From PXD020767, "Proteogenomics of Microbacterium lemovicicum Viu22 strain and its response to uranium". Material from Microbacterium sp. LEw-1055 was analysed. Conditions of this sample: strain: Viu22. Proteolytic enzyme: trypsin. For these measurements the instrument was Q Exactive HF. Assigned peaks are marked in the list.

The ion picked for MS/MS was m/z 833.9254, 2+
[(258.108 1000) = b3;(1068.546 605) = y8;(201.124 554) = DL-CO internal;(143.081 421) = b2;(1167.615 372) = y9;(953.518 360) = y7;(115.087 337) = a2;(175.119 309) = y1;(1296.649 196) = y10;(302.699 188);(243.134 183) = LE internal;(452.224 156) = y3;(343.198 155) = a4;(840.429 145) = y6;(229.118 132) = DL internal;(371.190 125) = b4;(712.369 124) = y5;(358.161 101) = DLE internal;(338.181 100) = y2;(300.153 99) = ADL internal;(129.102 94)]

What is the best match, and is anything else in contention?
AADLEVDLQFINYR, probability 99%

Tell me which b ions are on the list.
b2, b3 and b4.

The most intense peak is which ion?
At m/z 258.108 the ion is b3, which denotes the first 3 residues (AAD), charge 1+.

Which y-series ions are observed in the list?
y1, y2, y3, y5, y6, y7, y8, y9 and y10.

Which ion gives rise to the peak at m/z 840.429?
Peak at m/z 840.429, assigned y6: the last 6 residues (QFINYR), charge 1+.